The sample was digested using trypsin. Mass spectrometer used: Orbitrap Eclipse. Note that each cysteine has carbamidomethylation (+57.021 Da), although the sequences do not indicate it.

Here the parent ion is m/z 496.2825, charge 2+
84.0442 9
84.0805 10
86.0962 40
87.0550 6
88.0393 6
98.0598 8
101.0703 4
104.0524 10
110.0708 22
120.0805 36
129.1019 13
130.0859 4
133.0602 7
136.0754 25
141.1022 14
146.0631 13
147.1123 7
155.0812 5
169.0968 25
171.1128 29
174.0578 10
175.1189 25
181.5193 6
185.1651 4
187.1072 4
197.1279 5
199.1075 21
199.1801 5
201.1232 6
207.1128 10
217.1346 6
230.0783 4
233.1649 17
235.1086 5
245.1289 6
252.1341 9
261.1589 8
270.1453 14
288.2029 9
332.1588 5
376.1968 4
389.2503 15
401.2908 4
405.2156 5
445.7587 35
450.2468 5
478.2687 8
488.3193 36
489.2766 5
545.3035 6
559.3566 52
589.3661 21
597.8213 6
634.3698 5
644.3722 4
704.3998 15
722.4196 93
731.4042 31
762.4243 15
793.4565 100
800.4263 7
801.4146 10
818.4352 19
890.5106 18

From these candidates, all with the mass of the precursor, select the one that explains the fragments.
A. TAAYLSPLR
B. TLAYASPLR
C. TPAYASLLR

C fits best. Matched b and y ions per candidate: 4 for A, 4 for B and 11 for C.

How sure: 99%
Marked peaks: 86.10 -> Imm-L/I; 136.08 -> Imm-Y; 141.10 -> int. PA-CO; 169.10 -> int. PA; 171.11 -> a2; 175.12 -> y1; 199.11 -> b2; 201.12 -> int. SL; 207.11 -> int. AY-CO; 235.11 -> int. AY; 252.13 -> b3-H2O; 270.15 -> b3; 288.20 -> y2; 332.16 -> int. PAY; 401.29 -> y3; 445.76 -> y8++; 488.32 -> y4; 559.36 -> y5; 722.42 -> y6; 793.46 -> y7; 890.51 -> y8